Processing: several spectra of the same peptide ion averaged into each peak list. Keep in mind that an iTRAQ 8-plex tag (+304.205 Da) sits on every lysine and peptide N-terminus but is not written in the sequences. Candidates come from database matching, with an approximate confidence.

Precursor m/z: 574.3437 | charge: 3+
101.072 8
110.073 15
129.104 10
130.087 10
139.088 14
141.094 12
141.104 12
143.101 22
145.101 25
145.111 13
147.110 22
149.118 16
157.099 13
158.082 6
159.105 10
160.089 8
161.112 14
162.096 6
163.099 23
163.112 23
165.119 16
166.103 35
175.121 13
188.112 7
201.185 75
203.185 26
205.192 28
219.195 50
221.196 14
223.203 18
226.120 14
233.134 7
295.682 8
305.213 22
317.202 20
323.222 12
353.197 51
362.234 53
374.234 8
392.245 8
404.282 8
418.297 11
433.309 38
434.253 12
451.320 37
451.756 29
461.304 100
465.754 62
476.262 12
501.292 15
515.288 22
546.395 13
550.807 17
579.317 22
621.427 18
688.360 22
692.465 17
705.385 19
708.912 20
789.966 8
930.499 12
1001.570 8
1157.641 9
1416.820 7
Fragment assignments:
b5 2+	465.754
b3 2+	353.197
y1-H2O	433.309
y1	451.320
b6 2+	515.288
b3-NH3	688.360
cleaved tag	305.213
b8 2+	579.317
b3	705.385
y3	621.427
y4	692.465
b7 2+	550.807
y2-H2O	546.395
b1	434.253
b5	930.499
imm(Q)	101.072
b2 2+	295.682
Match: ERDPQVAGLK
P(correct): 0.99
Monoisotopic mass: 1720.0093 Da
Share of listed intensity explained: 31%
From protein: Replicative DNA helicase DnaB (dnaB, P0ACB0)
Residues whose order the peaks leave open: P4-Q5

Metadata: Sampled organism(s): Escherichia coli. The technique used to fragment the peptides was HCD.